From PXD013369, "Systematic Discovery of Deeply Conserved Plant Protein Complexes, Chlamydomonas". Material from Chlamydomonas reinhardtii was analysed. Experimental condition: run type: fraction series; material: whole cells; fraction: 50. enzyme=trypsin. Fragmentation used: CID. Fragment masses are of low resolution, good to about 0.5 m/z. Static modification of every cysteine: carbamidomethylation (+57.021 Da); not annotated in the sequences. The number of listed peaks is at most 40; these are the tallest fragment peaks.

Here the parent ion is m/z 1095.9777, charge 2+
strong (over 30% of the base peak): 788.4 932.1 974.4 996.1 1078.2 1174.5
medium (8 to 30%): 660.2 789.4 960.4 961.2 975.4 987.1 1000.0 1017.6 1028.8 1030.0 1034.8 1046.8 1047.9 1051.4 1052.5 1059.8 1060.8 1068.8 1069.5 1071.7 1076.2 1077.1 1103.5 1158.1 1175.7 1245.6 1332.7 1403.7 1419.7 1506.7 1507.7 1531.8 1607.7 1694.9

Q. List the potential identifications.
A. AEAGPASTSSSAAEGEGAGGAGGGER, probability 99%

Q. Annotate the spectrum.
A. y8 at 660.2; y10 at 788.4; y10 13C at 789.4; y22++ at 932.1; y23++ at 960.4; y12 at 974.4; y12 13C at 975.4; y24-H2O++ at 987.1; y24++ at 996.1; b12 at 1017.6; y13 at 1103.5; y14 at 1174.5; y14 13C at 1175.7; y15 at 1245.6; y16 at 1332.7; b16 at 1403.7; y17 at 1419.7; y18 at 1506.7; y18 13C at 1507.7; b18 at 1531.8; y19 at 1607.7; y20 at 1694.9

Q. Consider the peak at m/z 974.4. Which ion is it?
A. What appears at m/z 974.4 is y12, namely the last 12 residues (GEGAGGAGGGER), charge 1+.